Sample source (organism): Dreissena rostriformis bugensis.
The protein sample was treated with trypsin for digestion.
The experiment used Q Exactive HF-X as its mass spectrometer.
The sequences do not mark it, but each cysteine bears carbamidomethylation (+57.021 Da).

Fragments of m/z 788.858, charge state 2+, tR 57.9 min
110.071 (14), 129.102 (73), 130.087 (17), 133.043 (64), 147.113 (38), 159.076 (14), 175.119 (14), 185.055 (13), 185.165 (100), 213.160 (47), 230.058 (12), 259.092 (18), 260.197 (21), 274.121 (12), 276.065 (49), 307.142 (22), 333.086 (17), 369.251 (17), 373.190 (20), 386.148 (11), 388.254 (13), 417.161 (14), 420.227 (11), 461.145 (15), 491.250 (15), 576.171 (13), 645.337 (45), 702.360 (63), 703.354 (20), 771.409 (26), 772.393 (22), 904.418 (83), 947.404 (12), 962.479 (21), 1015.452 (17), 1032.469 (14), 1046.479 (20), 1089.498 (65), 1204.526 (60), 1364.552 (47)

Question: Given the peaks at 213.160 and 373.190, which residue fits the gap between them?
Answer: Delta = 160.030; match: cysteine (C) with carbamidomethylation (residue mass 160.031).

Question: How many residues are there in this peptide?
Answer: Its length is 14 residues.

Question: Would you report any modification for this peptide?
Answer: Yes. Modification list: deamidation on N4.

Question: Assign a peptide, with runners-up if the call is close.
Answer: VLCN[+0.9840]GQDSGPCQLK
Probability: 99%

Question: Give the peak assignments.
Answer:
* 129.102 = y1-H2O
* 130.087 = y1-NH3
* 133.043 = imm C(cam)
* 147.113 = y1
* 185.165 = a2
* 213.160 = b2
* 260.197 = y2
* 274.121 = int(LC)
* 276.065 = int(CN[+0.9840])
* 333.086 = int(CN[+0.9840]G)
* 373.190 = b3
* 386.148 = int(PCQ)
* 388.254 = y3
* 461.145 = int(CN[+0.9840]GQ)
* 645.337 = y5
* 702.360 = y6
* 904.418 = y8
* 1015.452 = y9-NH3
* 1032.469 = y9
* 1089.498 = y10
* 1204.526 = y11
* 1364.552 = y12

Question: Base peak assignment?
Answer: m/z 185.165 represents a2, namely the first 2 residues (VL), charge 1+, minus CO.